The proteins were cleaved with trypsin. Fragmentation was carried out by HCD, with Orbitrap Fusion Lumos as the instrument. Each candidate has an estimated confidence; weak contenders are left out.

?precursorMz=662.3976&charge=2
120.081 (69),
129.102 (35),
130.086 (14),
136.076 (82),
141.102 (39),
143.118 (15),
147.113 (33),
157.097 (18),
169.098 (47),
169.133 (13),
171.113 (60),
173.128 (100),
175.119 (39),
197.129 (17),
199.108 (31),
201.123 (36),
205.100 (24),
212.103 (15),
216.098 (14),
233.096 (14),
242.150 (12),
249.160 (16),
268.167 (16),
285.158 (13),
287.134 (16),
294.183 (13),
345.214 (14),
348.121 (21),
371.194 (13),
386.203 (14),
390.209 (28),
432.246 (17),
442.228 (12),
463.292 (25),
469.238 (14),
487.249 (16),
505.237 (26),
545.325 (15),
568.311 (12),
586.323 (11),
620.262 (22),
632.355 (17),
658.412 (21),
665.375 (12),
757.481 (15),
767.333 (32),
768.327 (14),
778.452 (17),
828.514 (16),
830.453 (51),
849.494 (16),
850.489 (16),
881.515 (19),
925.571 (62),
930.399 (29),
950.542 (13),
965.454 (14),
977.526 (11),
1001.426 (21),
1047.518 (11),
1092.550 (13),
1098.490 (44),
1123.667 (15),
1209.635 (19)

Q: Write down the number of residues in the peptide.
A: Residues: 13.

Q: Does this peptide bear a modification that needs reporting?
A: No, none to report.

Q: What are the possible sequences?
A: SLPTPAVLLSPTK
ID confidence: 99%
Other candidates: n/a

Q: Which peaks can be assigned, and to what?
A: {"129.10": "y1-H2O", "130.09": "y1-NH3", "147.11": "y1", "173.13": "a2", "201.12": "b2", "268.17": "internal-PAV", "345.21": "y3", "432.25": "y4", "463.29": "y9(2+)", "545.33": "y5", "658.41": "y6", "757.48": "y7", "828.51": "y8", "925.57": "y9", "1123.67": "y11"}
Looks chimeric with: TVTNAVVTVPAYFNDSQR (3+, m/z 661.34): y1 175.12, y3 390.21, b5 487.25, y4 505.24, b6 586.32